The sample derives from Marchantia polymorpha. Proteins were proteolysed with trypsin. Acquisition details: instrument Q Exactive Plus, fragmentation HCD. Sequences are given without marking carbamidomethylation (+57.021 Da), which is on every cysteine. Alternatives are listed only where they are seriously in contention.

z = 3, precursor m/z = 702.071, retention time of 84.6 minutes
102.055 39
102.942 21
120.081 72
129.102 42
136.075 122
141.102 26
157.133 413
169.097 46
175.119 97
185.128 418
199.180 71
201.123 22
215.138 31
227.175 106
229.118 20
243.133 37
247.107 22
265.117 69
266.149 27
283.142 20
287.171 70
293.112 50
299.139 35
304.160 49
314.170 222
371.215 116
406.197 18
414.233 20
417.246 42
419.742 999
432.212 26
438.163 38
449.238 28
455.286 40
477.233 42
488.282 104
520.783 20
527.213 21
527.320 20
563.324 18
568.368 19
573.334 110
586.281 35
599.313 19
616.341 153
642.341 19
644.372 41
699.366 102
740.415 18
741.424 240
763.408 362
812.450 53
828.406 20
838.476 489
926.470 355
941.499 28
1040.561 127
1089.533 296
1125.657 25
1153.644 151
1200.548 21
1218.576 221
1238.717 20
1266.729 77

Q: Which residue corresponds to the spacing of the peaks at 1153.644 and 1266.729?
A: The step is 113.085; leucine or isoleucine (L/I) has residue mass 113.084 and matches it.

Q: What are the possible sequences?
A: ILVELGDKGDLIPPAPSLTR (0.99)

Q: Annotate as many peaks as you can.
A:
ion	m/z
imm. E	102.055
internal-PA-CO	141.102
internal-PA	169.097
y1	175.119
a2	199.180
internal-SL	201.123
internal-LT	215.138
b2	227.175
internal-VE	229.118
internal-EL	243.133
internal-PPA	266.149
y5^2	287.171
y7^2	371.215
internal-LGDK	414.233
y8^2	419.742
b4	455.286
b10^2	520.783
b5	568.368
y5	573.334
y6	644.372
b7	740.415
y7	741.424
y8	838.476
b10	1040.561
b11	1153.644
b12	1266.729
Likely interfering peptide: ALEYYFQALER, charge 2, m/z 701.85; its peaks: b2 185.128, y2 304.160, b3 314.170, y3 417.246, b4 477.233, y4 488.282, y5 616.341, y6 763.408, y7 926.470, y8 1089.533, y9 1218.576